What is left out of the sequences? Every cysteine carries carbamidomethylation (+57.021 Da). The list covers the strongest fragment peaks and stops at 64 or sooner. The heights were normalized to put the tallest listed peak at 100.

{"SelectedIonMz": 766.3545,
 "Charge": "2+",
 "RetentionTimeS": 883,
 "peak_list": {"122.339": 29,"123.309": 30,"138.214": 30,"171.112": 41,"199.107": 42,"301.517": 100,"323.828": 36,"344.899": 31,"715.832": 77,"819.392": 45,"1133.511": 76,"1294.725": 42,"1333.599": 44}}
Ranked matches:
- TPAEGEQSNEDKAR	0.90
Modifications: none
Precursor mass error: +2.2 ppm
Share of listed intensity explained: 52%
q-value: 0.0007
Neutral mass: 1530.694 Da
Peaks accounted for: 819.392 [y_7], 1133.511 [y_10], 1333.599 [y_12], 715.832 [y_13++], 199.107 [b_2], 171.112 [a_2]

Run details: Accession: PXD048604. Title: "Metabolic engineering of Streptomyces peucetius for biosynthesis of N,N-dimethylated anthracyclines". The sample comes from Streptomyces peucetius subsp. caesius. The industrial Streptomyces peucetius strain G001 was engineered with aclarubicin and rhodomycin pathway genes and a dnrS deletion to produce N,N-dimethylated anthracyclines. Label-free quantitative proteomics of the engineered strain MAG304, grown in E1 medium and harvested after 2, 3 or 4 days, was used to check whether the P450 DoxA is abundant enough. Cleaved with trypsin. Spectra from Q Exactive HF, fragmentation method HCD.